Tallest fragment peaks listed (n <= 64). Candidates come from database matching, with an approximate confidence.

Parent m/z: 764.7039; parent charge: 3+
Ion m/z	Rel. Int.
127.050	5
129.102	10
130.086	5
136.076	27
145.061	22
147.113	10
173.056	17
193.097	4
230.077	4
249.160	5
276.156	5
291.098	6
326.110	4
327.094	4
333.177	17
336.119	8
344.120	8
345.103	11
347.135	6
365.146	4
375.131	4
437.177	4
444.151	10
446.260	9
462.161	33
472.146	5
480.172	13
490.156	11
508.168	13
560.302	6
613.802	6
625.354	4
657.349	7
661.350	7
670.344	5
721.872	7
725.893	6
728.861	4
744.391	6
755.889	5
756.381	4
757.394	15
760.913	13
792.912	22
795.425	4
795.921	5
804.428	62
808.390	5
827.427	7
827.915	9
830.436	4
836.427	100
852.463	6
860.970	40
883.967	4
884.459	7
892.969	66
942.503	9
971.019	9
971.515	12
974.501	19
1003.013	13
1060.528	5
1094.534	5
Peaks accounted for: 129.10: y1-H2O, 130.09: y1-NH3, 136.08: Imm-Y, 145.06: a2, 147.11: y1, 173.06: b2, 230.08: internal-GN[+0.9840]G, 276.16: y2, 327.09: b4-H2O, 333.18: y3, 336.12: internal-N[+0.9840]GY, 345.10: b4, 446.26: y4, 480.17: a5, 490.16: b5-H2O, 508.17: b5, 560.30: y5, 625.35: y11-CH4SO++, 657.35: y11++, 661.35: y6, 721.87: y12++, 744.39: y7-CH4SO, 757.39: y13++, 760.91: y14-CH4SO++, 792.91: y14++, 804.43: y15-CH4SO++, 808.39: y7, 827.43: y15-H2O++, 827.92: y15-NH3++, 836.43: y15++, 860.97: y16-CH4SO++, 883.97: y16-H2O++, 884.46: y16-NH3++, 892.97: y16++, 942.50: y17-CH4SO++, 971.02: y18-CH4SO++, 971.52: y18-CH4SO++ 13C, 974.50: y17++, 1003.01: y18++, 1060.53: y19++
Candidate sequences:
1. DGN[+0.9840]GYISAAELRHVM[+15.9949]TNLGEK	99%
Modified residues: deamidation on N3 and oxidation on M15
Chemical formula: C96H154N28O35S
Calculated mass: 2291.0852 Da
Intensity explained: 81%
Bond coverage: 16 of 20
Residues whose order the peaks leave open: D1-G2, L11-V14

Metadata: The peptides result from digestion with trypsin. Precursors were fragmented using HCD; instrument: Orbitrap Exploris 480.